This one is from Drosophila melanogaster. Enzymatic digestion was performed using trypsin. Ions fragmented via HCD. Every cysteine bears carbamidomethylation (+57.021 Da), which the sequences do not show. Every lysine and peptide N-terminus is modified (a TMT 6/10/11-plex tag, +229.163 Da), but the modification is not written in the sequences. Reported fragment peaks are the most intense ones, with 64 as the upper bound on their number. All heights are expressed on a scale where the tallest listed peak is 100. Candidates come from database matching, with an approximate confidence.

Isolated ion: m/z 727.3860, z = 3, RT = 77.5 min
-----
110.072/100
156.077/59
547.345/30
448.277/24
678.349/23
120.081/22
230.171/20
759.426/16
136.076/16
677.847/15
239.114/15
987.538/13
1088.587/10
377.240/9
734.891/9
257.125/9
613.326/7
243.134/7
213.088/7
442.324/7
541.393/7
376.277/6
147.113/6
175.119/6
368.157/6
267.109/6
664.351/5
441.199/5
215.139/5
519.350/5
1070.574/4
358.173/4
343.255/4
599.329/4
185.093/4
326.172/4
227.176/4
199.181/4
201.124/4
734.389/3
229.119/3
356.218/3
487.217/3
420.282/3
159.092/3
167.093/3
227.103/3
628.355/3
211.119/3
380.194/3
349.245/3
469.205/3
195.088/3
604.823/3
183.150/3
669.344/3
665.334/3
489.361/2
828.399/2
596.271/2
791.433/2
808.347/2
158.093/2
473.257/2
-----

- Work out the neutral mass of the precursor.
  2179.136 Da = 3 × (m/z − 1.00728).

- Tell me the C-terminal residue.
  Histidine (H)

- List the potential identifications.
  * FAVPDLDTHEIIIETTH: near certain, 99%

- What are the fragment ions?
  110.07 = H immonium | 156.08 = y1+ | 547.35 = b3+ | 448.28 = b2+ | 678.35 = b10++ isotope | 120.08 = F immonium | 230.17 = cleaved tag | 759.43 = b5+ | 677.85 = b10++ | 239.11 = y2-H2O+ | 987.54 = b7+ | 1088.59 = b8+ | 377.24 = b1+ | 257.13 = y2+ | 613.33 = b9++ | 243.13 = internal-EI | 213.09 = internal-PD | 368.16 = internal-THE | 267.11 = internal-HE | 441.20 = internal-PDLD | 215.14 = internal-EI-CO | 519.35 = a3+ | 1070.57 = b8-H2O+ | 358.17 = y3+ | 185.09 = internal-PD-CO | 326.17 = internal-PDL | 227.18 = internal-II | 199.18 = internal-II-CO | 201.12 = internal-DL-CO | 734.39 = b11++ | 229.12 = internal-DL | 356.22 = internal-EII | 487.22 = y4+ | 420.28 = a2+ | 380.19 = internal-HEI | 349.25 = a1+ | 469.21 = y4-H2O+